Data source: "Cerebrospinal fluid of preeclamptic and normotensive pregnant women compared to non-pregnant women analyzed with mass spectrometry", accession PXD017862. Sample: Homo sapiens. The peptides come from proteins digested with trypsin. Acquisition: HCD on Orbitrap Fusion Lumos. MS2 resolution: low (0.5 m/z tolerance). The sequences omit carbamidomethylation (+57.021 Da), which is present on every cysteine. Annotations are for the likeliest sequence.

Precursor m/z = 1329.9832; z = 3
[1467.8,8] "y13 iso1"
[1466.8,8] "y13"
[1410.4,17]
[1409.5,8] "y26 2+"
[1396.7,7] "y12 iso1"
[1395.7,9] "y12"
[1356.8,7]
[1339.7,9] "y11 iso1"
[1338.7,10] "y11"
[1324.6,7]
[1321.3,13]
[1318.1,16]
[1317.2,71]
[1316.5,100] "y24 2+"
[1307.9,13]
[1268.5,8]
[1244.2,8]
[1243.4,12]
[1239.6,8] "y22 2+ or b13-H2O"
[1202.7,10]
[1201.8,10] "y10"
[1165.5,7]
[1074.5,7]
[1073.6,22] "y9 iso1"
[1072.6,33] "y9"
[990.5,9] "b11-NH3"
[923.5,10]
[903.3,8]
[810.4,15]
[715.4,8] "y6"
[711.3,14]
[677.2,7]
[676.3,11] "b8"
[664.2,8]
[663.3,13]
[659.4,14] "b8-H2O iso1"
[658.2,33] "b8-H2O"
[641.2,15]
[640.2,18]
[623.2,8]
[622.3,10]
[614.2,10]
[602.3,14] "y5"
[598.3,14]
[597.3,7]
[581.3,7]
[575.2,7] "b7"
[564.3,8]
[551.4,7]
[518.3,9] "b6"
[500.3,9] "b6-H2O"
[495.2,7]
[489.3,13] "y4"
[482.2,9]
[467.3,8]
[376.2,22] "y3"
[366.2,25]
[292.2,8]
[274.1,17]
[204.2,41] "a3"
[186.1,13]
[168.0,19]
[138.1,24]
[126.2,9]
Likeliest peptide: SSGTGQGTPFSYSVPGQAN[Deamidated]EIVLLEAGHEPMELLINDK at M+1
Chance of being right: 70%
Close rivals: SSGTGQGTPFSYSVPGQ[Deamidated]ANEIVLLEAGHEPMELLINDK at M+1 - 15%
Observed mass: 3986.928 Da (M+1 peak)